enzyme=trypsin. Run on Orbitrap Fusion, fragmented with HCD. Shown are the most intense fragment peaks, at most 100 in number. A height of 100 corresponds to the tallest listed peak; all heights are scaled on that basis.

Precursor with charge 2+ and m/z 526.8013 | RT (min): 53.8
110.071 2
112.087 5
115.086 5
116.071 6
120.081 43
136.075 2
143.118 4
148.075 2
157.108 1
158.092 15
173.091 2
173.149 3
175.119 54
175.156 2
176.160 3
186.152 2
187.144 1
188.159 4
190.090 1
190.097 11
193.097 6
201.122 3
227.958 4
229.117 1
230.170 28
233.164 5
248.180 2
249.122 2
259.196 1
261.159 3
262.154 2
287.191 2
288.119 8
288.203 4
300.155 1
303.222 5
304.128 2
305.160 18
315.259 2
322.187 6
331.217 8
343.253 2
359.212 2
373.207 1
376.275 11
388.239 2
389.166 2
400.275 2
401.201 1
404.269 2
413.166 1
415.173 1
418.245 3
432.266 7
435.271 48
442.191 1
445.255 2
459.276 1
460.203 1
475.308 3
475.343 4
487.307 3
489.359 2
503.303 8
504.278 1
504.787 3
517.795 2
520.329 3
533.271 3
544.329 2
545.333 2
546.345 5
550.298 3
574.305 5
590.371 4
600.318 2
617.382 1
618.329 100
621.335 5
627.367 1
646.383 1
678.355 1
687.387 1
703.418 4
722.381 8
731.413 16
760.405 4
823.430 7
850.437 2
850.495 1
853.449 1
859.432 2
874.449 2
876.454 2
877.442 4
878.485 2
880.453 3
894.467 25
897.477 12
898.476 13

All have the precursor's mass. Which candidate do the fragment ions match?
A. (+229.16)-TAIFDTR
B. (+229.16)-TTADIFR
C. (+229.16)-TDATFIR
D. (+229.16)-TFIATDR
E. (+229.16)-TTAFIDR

The answer is B.

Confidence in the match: very strong, 99%
Ion assignments: 112.087 is immonium R-NH3 | 120.081 is immonium F | 157.108 is y1-H2O | 158.092 is y1-NH3 | 173.091 is int. TA | 175.119 is y1 | 201.122 is int. DI-CO | 229.117 is int. DI | 230.170 is tag ion | 233.164 is int. IF-CO | 261.159 is int. IF | 288.119 is int. TAD | 300.155 is int. ADI | 303.222 is a1 | 305.160 is y2-NH3 | 322.187 is y2 | 331.217 is b1 | 401.201 is int. TADI | 404.269 is a2 | 418.245 is y3-NH3 | 432.266 is b2 | 435.271 is y3 | 475.308 is a3 | 503.303 is b3 | 517.795 is precursor-H2O++ | 533.271 is y4-NH3 | 550.298 is y4 | 600.318 is b4-H2O | 618.329 is b4 | 621.335 is y5 | 703.418 is a5 | 722.381 is y6 | 731.413 is b5 | 878.485 is b6